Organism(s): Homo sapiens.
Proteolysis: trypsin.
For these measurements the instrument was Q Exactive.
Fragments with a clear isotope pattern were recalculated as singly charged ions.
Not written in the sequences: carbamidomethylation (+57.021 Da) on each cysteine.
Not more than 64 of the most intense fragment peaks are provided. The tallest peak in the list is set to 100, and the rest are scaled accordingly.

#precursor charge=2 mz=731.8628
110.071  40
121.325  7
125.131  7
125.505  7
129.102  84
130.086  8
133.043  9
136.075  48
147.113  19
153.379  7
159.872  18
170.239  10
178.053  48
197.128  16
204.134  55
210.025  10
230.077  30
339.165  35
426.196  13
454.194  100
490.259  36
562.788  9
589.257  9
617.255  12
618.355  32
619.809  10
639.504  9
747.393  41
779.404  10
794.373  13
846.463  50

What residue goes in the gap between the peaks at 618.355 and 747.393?
The distance between the peaks is 129.038, which fits the residue mass of glutamate (E), 129.043.

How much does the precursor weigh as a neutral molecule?
The calculation (m/z − 1.00728) × 2 returns 1461.711 Da.

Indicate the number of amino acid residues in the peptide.
The peptide is 13 residues long.

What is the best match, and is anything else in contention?
[Gln->pyro-Glu]-QINDYVEKGTQGK, confident, 99%

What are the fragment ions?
[(129.102, "y1-H2O"), (130.086, "y1-NH3"), (136.075, "imm Y"), (147.113, "y1"), (197.128, "a2"), (204.134, "y2"), (230.077, "ND internal"), (339.165, "b3"), (426.196, "a4"), (454.194, "b4"), (490.259, "y5"), (562.788, "y10++"), (589.257, "a5"), (617.255, "b5"), (618.355, "y6"), (619.809, "y11++"), (747.393, "y7"), (846.463, "y8")]